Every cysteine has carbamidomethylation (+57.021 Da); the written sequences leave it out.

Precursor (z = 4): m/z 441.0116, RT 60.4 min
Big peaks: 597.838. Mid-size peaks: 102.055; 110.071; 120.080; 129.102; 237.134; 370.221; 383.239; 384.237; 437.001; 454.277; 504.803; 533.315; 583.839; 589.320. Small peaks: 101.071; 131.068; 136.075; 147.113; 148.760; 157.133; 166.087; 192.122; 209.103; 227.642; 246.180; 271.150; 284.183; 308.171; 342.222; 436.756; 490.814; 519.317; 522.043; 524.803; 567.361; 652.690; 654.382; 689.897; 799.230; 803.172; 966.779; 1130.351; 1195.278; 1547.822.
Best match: NRVIQRLQGEIAHVK
Posterior probability: 0.99
Molecular formula: C76H133N27O21 | Monoisotopic mass: 1760.0169 Da | Precursor error: +0.2 ppm | Intensity explained: 75% | Backbone bonds with an ion: 10 of 14 | Source protein: Keratin, type II cytoskeletal 2 epidermal (KRT2, P35908) | Location: 400-414 | Protein's organism: Homo sapiens | Observed mass: 1760.017 Da | Specificity: one end was not made by the enzyme | Order not fixed by the main ion series: N1-R2, I4-R6, L7-Q8
Matched peaks: 147.113 = y1, 246.180 = y2, 383.239 = y3, 192.122 = y3²⁺, 454.277 = y4, 227.642 = y4²⁺, 567.361 = y5, 284.183 = y5²⁺, 271.150 = b2, 370.221 = b3, 384.237 = b6²⁺, 504.803 = b8²⁺, 533.315 = b9²⁺, 597.838 = b10²⁺, 654.382 = b11²⁺, 689.897 = b12²⁺, 129.102 = y1-H2O, 524.803 = b9-NH3²⁺, 589.320 = b10-NH3²⁺, 342.222 = a3, 436.756 = parent-NH3⁴⁺, 209.103 = int AH, 237.134 = int HV, 308.171 = int AHV, 101.071 = immonium Q, 102.055 = immonium E, 110.071 = immonium H

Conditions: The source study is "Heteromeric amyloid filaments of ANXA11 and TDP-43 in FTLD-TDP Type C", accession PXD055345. The sample was taken from Homo sapiens. Sample conditions: material: prefrontal cortex, sarkosyl-insoluble filament extract; clinical group: FTLD-TDP type C; extract: sarkosyl-insoluble, chymotrypsin digest; fraction: 5. The digesting enzyme was chymotrypsin. Which instrument and fragmentation? Q Exactive Plus and HCD.